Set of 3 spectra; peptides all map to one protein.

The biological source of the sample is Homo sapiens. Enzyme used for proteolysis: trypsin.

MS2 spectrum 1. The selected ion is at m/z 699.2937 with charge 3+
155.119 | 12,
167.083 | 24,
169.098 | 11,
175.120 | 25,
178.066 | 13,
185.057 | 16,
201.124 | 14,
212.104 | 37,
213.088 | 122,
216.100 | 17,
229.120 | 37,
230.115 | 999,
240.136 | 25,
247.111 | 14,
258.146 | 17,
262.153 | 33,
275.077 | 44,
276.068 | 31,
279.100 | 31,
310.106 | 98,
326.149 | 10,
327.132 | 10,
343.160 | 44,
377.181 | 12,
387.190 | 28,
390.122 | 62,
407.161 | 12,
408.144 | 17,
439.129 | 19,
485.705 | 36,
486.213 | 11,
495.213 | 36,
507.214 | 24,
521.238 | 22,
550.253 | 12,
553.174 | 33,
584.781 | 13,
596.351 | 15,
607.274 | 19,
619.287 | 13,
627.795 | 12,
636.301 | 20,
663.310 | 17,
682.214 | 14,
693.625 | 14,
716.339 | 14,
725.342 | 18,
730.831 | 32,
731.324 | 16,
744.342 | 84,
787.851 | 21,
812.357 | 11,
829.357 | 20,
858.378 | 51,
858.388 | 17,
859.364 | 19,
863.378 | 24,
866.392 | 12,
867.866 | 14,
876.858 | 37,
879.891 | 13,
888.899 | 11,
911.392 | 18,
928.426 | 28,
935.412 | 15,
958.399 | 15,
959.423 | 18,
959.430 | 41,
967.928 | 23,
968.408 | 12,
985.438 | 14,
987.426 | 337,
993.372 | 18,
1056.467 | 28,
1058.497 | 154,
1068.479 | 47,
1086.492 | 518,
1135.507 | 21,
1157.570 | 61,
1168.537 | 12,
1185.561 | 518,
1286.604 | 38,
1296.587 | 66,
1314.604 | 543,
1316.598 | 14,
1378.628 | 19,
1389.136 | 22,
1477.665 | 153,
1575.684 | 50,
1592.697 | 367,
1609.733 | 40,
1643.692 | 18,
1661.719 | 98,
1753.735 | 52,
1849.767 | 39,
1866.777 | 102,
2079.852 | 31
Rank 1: KEEYGHNEVVEYDC[Carbamidomethyl]NPN, 0.99
Peak annotations: EV-CO internal (201.124); y2-H2O (212.104); y2-NH3 (213.088); EV internal (229.120); y2 (230.115); b2-H2O (240.136); b2 (258.146); DC[Carbamidomethyl] internal (276.068); YD internal (279.100); y3-H2O (326.149); y3-NH3 (327.132); NEV internal (343.160); b3 (387.190); EYD internal (408.144); YDC[Carbamidomethyl] internal (439.129); b8-NH3++ (485.705); VEYD internal (507.214); b4 (550.253); YDC[Carbamidomethyl]N internal (553.174); b5 (607.274); parent-NH3+++ (693.625); a6 (716.339); b12-NH3++ (730.831); b6 (744.342); b13-H2O++ (787.851); b7 (858.378); b14-H2O++ (867.866); a8 (959.430); b8 (987.426); y8-NH3 (993.372); a9 (1058.497); b9-H2O (1068.479); b9 (1086.492); a10 (1157.570); b10-NH3 (1168.537); b10 (1185.561); a11 (1286.604); b11-H2O (1296.587); b11 (1314.604); b12 (1477.665); b13-NH3 (1575.684); b13 (1592.697); b15 (1866.777)

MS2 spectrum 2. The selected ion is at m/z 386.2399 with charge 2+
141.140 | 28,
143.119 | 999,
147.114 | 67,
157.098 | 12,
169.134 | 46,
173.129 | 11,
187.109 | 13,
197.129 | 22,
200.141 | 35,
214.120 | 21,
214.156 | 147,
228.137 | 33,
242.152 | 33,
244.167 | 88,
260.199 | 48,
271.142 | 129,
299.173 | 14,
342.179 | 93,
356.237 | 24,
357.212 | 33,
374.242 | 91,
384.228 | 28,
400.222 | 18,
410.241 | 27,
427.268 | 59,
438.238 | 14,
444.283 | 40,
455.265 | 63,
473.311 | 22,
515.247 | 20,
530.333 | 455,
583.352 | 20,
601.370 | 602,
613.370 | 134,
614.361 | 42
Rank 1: [Carbamidomethyl]-IAGVNIK, 0.85
Peak annotations: a1 (143.119); y1 (147.114); GV internal (157.098); NI-CO internal (200.141); VN internal (214.120); a2 (214.156); NI internal (228.137); b2 (242.152); y2 (260.199); GVN internal (271.142); b3 (299.173); AGVN internal (342.179); y3-NH3 (357.212); y3 (374.242); GVNI internal (384.228); y4 (473.311); y5 (530.333); y6 (601.370)

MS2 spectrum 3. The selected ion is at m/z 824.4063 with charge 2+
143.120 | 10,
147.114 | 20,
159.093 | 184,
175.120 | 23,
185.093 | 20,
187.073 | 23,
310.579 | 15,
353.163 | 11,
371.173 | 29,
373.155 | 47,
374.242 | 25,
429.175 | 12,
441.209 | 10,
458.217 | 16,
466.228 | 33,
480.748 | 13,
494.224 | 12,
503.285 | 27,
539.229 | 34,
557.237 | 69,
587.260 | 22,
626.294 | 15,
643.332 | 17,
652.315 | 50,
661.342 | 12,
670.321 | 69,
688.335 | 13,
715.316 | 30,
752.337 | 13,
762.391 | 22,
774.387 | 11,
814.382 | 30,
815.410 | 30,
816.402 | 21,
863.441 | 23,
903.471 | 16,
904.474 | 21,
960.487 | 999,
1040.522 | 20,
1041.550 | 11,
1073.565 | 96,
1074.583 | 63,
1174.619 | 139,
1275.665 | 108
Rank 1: GEWTTLPTC[Carbamidomethyl]VEQVK, 0.99
Peak annotations: y1 (147.114); immonium W (159.093); b2 (187.073); b3 (373.155); y3 (374.242); y8++ (480.748); y4 (503.285); b5-H2O (557.237); b6-H2O (670.321); b6 (688.335); PTC[Carbamidomethyl]VEQ internal (715.316); y6 (762.391); parent-H2O++ (815.410); y7 (863.441); y8 (960.487); y9 (1073.565); y10 (1174.619); y11 (1275.665)

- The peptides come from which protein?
  Complement factor H-related protein 5 (CFHR5, Q9BXR6).

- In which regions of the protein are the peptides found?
  KEEYGHNEVVEYDCNPN (224-240), GEWTTLPTCVEQVK (254-267), IAGVNIK (333-339).

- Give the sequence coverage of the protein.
  Of 569 residues, they cover 38 (7%).